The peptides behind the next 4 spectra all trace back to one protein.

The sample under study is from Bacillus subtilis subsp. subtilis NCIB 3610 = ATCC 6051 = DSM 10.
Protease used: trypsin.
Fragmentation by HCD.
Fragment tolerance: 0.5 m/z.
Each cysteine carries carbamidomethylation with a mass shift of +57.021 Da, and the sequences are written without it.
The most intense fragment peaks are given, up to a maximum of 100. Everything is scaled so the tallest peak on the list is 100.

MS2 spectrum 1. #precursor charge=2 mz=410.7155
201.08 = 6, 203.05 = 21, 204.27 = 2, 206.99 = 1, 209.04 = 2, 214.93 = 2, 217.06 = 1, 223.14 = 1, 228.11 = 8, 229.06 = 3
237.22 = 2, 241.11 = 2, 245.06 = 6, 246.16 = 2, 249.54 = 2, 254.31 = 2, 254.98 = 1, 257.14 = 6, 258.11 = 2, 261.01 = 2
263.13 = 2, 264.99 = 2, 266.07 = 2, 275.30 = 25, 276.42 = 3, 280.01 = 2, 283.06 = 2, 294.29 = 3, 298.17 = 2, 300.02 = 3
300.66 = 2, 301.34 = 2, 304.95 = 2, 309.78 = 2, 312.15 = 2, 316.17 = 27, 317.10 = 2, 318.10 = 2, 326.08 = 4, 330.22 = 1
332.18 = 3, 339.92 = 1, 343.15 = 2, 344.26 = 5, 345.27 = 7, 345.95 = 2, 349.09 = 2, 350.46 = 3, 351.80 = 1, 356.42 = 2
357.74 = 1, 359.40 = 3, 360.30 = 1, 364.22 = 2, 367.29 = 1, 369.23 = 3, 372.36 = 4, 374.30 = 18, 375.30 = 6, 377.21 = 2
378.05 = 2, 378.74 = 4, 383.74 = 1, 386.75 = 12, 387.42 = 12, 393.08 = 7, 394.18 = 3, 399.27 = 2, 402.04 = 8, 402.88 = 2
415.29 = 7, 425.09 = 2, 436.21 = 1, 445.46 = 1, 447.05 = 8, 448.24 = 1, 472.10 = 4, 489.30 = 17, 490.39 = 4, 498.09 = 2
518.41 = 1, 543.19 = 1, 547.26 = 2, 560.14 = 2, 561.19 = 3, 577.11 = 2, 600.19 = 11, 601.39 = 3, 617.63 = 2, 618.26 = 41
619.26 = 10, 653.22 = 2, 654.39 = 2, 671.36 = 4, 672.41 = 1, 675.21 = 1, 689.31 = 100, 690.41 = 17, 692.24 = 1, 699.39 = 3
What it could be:
1. MAEDVKK (98%)
Ion assignments:
689.31 y6
618.26 y5
275.30 y2
203.05 b2
374.30 y3
690.41 y6 13C
489.30 y4
619.26 y5 13C
447.05 b4
375.30 y3 13C
257.14 y2-H2O
671.36 y6-H2O
490.39 y4 13C
332.18 b3
448.24 b4 13C
672.41 y6-H2O 13C

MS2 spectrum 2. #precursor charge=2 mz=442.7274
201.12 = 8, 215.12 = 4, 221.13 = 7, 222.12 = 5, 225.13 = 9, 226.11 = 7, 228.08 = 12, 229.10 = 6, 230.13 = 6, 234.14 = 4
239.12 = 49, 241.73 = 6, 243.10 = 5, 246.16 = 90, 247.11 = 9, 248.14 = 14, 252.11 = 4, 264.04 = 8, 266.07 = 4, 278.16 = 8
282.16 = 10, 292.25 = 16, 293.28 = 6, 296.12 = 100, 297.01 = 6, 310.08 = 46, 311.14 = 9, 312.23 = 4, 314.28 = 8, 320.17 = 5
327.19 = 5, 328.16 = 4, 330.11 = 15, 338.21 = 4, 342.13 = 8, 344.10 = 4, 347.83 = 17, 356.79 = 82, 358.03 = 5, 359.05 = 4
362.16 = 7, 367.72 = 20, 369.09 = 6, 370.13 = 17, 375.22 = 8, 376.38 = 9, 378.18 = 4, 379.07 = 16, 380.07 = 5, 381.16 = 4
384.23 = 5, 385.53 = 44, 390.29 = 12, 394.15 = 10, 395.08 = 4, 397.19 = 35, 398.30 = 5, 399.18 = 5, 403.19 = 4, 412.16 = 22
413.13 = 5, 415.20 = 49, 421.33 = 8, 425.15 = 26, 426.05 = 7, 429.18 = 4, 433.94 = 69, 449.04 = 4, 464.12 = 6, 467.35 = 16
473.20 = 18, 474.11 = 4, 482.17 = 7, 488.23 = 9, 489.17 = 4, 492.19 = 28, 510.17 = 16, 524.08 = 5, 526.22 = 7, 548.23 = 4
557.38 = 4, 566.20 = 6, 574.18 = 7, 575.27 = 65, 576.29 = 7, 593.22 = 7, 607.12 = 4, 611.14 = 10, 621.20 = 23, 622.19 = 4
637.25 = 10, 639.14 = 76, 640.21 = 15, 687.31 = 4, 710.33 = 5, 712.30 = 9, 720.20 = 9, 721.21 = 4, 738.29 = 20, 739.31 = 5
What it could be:
1. DGHSIEVK (99%)
Ion assignments:
246.16 y2
356.79 y6++
639.14 b6
433.94 parent-H2O++
575.27 y5
310.08 b3
397.19 b4
492.19 b5-H2O
621.20 b6-H2O
738.29 b7
379.07 b4-H2O
510.17 b5
640.21 b6 13C
228.08 y2-H2O
282.16 a3
488.23 y4
712.30 y6
720.20 b7-H2O
375.22 y3
576.29 y5 13C
380.07 b4-H2O 13C
398.30 b4 13C
739.31 b7 13C
622.19 b6-H2O 13C
721.21 b7-H2O 13C
489.17 y4 13C

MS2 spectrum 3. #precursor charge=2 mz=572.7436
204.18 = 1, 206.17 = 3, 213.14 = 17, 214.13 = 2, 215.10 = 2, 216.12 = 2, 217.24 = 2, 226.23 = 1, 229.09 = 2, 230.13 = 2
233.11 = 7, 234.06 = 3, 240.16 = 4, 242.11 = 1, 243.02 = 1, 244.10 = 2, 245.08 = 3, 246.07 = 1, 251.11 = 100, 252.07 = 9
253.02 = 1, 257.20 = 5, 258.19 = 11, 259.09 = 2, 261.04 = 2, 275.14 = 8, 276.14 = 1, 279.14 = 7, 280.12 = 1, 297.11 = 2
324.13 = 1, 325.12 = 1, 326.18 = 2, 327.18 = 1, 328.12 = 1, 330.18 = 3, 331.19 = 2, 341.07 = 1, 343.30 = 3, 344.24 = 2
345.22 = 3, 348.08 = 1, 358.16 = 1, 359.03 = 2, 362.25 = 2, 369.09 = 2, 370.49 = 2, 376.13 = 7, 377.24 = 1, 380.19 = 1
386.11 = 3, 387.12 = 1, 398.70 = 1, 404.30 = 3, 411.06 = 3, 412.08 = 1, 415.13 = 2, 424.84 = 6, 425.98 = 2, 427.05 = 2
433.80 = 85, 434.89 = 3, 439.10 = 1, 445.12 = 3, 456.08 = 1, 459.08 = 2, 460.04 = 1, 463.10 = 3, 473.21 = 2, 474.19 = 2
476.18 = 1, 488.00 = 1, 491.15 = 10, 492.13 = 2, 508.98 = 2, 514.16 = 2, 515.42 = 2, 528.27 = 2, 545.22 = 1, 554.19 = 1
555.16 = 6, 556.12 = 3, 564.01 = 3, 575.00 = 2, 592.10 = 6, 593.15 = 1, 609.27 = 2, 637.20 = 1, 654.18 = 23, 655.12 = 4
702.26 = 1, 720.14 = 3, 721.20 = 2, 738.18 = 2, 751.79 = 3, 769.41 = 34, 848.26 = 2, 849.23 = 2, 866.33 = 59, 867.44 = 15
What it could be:
1. DYPDYSEQK (99%)
Ion assignments:
251.11 a2
433.80 y7++
866.33 y7
769.41 y6
654.18 b5
867.44 y7 13C
258.19 y2-NH3
491.15 b4 or y4
275.14 y2
279.14 b2
376.13 b3
257.20 y2-H2O
655.12 b5 13C
404.30 y3
261.04 b2-H2O
848.26 y7-H2O
377.24 b3 13C

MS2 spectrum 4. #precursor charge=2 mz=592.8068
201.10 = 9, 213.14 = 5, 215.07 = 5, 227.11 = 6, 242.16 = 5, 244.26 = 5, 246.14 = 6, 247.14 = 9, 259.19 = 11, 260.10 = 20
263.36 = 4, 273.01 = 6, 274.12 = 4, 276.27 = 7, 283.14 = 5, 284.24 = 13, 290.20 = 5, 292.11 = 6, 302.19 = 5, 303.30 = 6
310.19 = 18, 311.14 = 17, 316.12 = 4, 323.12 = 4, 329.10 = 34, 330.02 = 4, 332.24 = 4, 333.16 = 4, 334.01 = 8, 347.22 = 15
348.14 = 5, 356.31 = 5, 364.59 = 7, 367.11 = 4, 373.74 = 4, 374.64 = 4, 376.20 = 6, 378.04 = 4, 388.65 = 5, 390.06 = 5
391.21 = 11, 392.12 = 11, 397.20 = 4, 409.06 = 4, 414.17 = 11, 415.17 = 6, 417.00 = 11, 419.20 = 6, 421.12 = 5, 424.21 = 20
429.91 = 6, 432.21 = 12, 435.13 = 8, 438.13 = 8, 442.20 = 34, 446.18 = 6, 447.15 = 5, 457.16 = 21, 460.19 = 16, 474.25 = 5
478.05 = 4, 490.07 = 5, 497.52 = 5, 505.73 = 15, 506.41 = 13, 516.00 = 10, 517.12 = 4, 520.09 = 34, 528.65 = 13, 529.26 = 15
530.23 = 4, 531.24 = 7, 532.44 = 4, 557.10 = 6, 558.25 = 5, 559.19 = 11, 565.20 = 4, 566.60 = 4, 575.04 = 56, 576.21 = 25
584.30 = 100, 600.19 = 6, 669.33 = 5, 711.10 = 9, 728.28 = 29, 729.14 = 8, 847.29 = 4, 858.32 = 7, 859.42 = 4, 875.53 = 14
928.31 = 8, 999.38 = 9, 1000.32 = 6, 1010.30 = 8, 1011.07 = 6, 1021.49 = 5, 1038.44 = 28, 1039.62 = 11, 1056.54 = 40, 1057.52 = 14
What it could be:
1. KGSSRPDFYK (99%)
Ion assignments:
1056.54 y9
520.09 b9++ or y9-H2O++
728.28 b7
1038.44 b9
457.16 y3
310.19 y2
875.53 b8
1057.52 y9 13C
528.65 y9++
1039.62 b9 13C
999.38 y8
729.14 b7 13C
858.32 b8-NH3
273.01 b3
1000.32 y8 13C
292.11 y2-H2O
1021.49 b9-NH3
669.33 y5
332.24 a4
859.42 b8-NH3 13C

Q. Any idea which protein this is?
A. Phage integrase (zpaO, S5DPV4).

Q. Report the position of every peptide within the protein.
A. MAEDVKK (217-223), DYPDYSEQK (429-437), KGSSRPDFYK (450-459), DGHSIEVK (460-467).

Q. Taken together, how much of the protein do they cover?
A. That is 34 of 539 residues, so 6%.